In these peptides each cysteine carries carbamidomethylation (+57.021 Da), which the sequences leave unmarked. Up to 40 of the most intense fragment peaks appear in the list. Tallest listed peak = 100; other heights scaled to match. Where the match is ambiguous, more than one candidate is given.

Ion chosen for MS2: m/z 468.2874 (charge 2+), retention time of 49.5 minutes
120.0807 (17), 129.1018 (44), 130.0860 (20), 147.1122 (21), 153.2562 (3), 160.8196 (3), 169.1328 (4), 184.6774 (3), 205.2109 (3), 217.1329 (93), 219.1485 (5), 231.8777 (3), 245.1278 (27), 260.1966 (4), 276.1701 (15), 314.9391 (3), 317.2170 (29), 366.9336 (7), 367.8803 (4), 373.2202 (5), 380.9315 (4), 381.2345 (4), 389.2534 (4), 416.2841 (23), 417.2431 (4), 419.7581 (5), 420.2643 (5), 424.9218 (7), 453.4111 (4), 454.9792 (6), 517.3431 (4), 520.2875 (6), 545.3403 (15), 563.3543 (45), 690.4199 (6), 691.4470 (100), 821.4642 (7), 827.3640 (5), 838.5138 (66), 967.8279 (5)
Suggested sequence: PFKFVGLK (confidence 0.99)
Formula: C48H74N10O9
Theoretical neutral mass: 934.5640 Da
Precursor mass error: -4.0 ppm
Share of listed intensity explained: 82%
Backbone bonds with an ion: 7 of 7
Species: Homo sapiens
Observed mass: 934.560 Da
Assignments: y6 at 691.4470, a2 at 217.1329, y7 at 838.5138, y5 at 563.3543, y1-H2O at 129.1018, y3 at 317.2170, b2 at 245.1278, y4 at 416.2841, y1 at 147.1122, y1-NH3 at 130.0860, immonium F at 120.0807, int FK at 276.1701, b4 at 520.2875, y7++ at 419.7581, b3 at 373.2202, y2 at 260.1966

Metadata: Taxon: Homo sapiens. The method of fragmentation was HCD.